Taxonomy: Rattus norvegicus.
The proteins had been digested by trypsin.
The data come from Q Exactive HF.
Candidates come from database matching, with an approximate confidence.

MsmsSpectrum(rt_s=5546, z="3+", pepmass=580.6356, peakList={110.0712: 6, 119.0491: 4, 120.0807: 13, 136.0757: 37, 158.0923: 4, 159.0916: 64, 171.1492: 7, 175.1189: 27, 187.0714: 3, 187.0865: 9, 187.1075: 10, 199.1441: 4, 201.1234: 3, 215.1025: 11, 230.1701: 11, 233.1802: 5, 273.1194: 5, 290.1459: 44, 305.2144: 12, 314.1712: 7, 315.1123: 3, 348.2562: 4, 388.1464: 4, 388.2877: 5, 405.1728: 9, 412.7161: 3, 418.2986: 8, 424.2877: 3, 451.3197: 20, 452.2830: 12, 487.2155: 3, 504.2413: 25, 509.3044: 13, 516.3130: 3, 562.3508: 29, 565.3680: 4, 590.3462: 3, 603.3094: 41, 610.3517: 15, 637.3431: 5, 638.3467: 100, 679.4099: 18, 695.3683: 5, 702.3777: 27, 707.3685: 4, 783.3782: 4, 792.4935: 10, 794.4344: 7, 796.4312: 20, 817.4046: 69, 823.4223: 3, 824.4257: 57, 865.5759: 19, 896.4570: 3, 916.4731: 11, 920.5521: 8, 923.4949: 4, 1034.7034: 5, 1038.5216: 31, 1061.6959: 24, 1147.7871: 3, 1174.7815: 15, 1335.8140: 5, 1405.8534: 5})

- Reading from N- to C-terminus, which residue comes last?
  Arginine, symbol R.

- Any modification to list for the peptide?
  Yes, as follows: a TMTpro tag on the N-terminus.

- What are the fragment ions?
    120.0807 immonium F
  158.0923 y1-NH3
  159.0916 immonium W
  171.1492 int. VV-CO
  175.1189 y1
  187.0714 int. GE
  187.1075 int. VD-CO
  199.1441 int. VV
  215.1025 int. VD
  273.1194 y2-NH3
  290.1459 y2
  305.2144 intact tag
  314.1712 int. VDV
  388.1464 y3-NH3
  405.1728 y3
  424.2877 a1
  452.2830 b1
  487.2155 y4-NH3
  504.2413 y4
  509.3044 b2
  603.3094 y5
  610.3517 a3
  638.3467 b3
  702.3777 y6
  796.4312 a4
  817.4046 y7
  824.4257 b4
  916.4731 y8
  923.4949 b5
  1038.5216 b6

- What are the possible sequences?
  [TMTpro]-FGEWVDVVVDDR (prob. 0.99)

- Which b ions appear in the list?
  b1, b2, b3, b4, b5 and b6.

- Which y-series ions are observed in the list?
  y1, y2, y3, y4, y5, y6, y7 and y8.